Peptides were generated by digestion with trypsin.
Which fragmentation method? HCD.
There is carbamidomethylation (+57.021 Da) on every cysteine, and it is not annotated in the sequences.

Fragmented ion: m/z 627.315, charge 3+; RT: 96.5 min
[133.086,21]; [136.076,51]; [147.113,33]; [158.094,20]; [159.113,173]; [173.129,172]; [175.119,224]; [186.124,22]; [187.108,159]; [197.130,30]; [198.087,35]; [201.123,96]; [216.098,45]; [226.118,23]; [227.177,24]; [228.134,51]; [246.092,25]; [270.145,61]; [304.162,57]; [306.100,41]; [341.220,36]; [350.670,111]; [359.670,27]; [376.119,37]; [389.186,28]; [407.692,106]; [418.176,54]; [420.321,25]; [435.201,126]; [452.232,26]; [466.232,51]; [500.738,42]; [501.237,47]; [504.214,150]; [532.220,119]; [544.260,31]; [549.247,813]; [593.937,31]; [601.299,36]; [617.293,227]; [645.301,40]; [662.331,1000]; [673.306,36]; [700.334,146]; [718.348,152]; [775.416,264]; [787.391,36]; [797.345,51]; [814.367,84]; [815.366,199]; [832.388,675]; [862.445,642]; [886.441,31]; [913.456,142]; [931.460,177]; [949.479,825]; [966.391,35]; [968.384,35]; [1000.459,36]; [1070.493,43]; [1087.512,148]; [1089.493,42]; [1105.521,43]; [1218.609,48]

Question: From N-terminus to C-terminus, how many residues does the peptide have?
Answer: 16 residues in total.

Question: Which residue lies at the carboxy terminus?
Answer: R, arginine.

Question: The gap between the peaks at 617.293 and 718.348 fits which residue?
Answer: With a residue mass of 101.048, threonine (T) matches the gap of 101.055.

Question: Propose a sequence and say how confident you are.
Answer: KMEDLTNVSSLLNMER [99%]

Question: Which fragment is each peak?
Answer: 175.12 = y1; 304.16 = y2; 435.20 = y3; 549.25 = y4; 662.33 = y5; 775.42 = y6; 862.45 = y7; 949.48 = y8; 389.19 = b3; 504.21 = b4; 617.29 = b5; 718.35 = b6; 832.39 = b7; 931.46 = b8; 466.23 = b8++; 1105.52 = b10; 1218.61 = b11; 158.09 = y1-NH3; 418.18 = y3-NH3; 532.22 = y4-NH3; 645.30 = y5-NH3; 700.33 = b6-H2O; 350.67 = b6-H2O++; 815.37 = b7-NH3; 407.69 = b7-H2O++; 500.74 = b9-H2O++; 501.24 = b9-NH3++; 1087.51 = b10-H2O; 544.26 = b10-H2O++; 601.30 = b11-NH3++; 159.11 = VS-CO internal; 173.13 = SL-CO internal; 187.11 = VS internal; 198.09 = TN-H2O internal; 201.12 = SL internal; 216.10 = TN internal; 227.18 = LL internal; 228.13 = LN internal; 246.09 = NM internal; 341.22 = LLN internal; 376.12 = MED internal

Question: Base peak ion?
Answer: Peak m/z 662.331 -> y5: the last 5 residues (LNMER), charge 1+.

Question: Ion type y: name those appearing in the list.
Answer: y1, y2, y3, y4, y5, y6, y7 and y8.